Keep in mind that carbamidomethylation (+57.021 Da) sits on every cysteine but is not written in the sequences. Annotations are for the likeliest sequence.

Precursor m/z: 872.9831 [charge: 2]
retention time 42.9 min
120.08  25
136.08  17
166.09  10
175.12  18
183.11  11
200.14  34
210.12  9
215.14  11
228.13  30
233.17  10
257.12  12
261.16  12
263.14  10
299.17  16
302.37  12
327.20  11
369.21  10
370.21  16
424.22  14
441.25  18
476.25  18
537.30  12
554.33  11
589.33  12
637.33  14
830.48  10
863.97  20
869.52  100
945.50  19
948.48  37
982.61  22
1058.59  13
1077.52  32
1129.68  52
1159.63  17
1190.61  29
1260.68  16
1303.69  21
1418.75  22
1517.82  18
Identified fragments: 120.08 = imm(F), 175.12 = y_1, 228.13 = internal-GGI, 863.97 = precursor-H2O²⁺, 869.52 = y_9, 982.61 = y_10, 1129.68 = y_11
Candidates:
1) TTAENVFIPITVGGGIR (90%)
Formula: C78H129N21O24 | Calculated mass: 1743.9519 Da | Share of listed intensity explained: 33% | Bonds covered: 4 of 16 | Neutral mass: 1743.952 Da | Order not fixed by the main ion series: T1-V6, P9-I16

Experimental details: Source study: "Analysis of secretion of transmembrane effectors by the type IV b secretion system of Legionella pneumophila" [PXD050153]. Organism: Legionella pneumophila. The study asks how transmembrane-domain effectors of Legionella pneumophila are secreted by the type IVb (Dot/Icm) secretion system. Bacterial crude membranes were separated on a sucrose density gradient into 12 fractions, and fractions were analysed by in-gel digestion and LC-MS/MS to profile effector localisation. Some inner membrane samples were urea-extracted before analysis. Proteolysis: trypsin. The mass spectrometer used was Q Exactive, with HCD as the fragmentation method.